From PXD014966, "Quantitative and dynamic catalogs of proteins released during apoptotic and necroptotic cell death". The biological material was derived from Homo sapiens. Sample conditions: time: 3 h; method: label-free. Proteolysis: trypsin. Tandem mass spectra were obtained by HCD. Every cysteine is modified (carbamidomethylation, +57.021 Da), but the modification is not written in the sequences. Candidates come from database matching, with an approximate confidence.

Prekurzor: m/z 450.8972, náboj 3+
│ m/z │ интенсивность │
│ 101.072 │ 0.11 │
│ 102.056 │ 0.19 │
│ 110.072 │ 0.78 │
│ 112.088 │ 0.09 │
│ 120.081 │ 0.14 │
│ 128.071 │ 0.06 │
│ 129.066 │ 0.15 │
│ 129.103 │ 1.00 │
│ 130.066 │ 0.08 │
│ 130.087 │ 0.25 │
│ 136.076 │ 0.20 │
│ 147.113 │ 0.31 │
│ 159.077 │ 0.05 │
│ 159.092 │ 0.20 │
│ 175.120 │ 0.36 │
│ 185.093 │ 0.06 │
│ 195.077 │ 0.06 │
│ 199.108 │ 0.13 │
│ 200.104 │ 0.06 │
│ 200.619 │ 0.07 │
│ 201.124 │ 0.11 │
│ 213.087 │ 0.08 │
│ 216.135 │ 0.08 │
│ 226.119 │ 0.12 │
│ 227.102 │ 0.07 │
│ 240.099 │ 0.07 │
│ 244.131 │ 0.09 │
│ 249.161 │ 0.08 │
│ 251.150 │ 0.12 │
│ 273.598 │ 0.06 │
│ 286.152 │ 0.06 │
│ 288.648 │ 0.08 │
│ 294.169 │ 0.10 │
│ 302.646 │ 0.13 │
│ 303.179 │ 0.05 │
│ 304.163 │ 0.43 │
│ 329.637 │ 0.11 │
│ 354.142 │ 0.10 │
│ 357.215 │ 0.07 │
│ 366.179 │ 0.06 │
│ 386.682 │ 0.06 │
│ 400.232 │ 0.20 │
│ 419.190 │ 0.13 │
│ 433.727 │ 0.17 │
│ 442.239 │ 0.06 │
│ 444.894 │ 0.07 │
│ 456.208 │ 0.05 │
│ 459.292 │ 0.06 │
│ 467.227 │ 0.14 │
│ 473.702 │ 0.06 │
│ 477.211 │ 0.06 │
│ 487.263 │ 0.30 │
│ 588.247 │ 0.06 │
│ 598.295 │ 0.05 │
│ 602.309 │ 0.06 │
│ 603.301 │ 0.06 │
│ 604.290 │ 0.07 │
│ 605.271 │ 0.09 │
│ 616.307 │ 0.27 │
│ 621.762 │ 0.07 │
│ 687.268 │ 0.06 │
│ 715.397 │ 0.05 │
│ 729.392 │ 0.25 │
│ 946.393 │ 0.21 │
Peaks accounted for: [(101.072, "a1"), (102.056, "Imm-E"), (110.072, "Imm-H"), (112.088, "Imm-R-NH3"), (175.120, "y1"), (200.619, "y3^2"), (240.099, "b2-NH3"), (286.152, "y2-NH3"), (302.646, "b5-H2O^2"), (303.179, "y2"), (354.142, "b3-H2O"), (366.179, "int(DLH)"), (400.232, "y3"), (433.727, "y7^2"), (444.894, "precursor-H2O^3"), (467.227, "b4-H2O"), (487.263, "y4"), (598.295, "y5-H2O"), (603.301, "y10-NH3^2"), (604.290, "b5-H2O"), (605.271, "b5-NH3"), (616.307, "y5"), (729.392, "y6")]
Matches:
* QQDLHLESPQR (confidence 99%)
Chemical formula: C56H91N19O20 | Calculated mass: 1349.6688 Da | Precursor mass error: +0.7 ppm | Explained intensity: 41% | Cleavages seen: 7 of 10 | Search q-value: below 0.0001 | Protein: Coiled-coil domain-containing protein 86 (CCDC86, Q9H6F5) | Protein's organism: Homo sapiens | Precursor neutral mass: 1349.670 Da